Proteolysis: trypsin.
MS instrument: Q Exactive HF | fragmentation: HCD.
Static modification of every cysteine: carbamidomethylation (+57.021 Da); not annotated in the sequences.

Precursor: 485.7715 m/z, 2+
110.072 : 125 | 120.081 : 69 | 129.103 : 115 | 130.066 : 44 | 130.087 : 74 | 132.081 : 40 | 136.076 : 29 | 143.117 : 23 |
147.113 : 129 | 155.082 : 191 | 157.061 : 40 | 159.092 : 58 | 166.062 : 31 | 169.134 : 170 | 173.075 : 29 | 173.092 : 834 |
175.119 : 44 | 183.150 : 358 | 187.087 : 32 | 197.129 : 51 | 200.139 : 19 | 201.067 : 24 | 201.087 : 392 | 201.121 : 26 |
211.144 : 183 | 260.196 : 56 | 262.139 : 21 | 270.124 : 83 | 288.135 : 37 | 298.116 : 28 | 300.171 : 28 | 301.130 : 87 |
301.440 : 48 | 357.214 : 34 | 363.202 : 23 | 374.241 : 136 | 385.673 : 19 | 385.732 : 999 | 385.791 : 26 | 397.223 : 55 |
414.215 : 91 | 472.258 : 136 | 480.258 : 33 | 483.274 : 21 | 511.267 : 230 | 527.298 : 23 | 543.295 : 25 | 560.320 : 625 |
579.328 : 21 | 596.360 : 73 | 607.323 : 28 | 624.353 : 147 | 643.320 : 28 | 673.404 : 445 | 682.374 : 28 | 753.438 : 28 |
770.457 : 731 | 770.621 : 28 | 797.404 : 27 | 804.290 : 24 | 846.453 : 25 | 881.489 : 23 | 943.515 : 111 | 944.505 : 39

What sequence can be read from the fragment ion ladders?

The neutral mass of the precursor (m/z 485.7715, 2+) is 969.528 Da.

The y ladder begins at 19.018 (water plus a proton) and is read from the C-terminus:
y1 147.113: +128.095 = K
y2 260.196: +113.083 = L/I
y3 374.241: +114.045 = N
y4 560.320: +186.079 = W
y5 673.404: +113.084 = L/I
y6 770.457: +97.053 = P
From the last y ion to the intact peptide (MH+): 200.08 = a gap, perhaps A + E

These singly charged ions give only part of the sequence: {200.08}PLWNLK. Read L as L or I.

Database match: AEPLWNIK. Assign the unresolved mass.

AE weighs 200.080, for the gap of 200.08.
The peptide's calculated mass is 969.528 Da.

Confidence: 99%
Assigned peaks: y(1)-H2O (129.103), y(1)-NH3 (130.087), y(1) (147.113), Imm-W (159.092), a(2) (173.092), internal-PL-CO (183.150), b(2) (201.087), internal-PL (211.144), y(2) (260.196), internal-LW (300.171), internal-WN (301.130), y(3)-NH3 (357.214), y(3) (374.241), y(6)^2 (385.732), internal-PLW (397.223), internal-LWN (414.215), internal-PLWN (511.267), internal-LWNI (527.298), y(4)-NH3 (543.295), y(4) (560.320), internal-PLWNI (624.353), y(5) (673.404), y(6) (770.457), y(7)-H2O (881.489)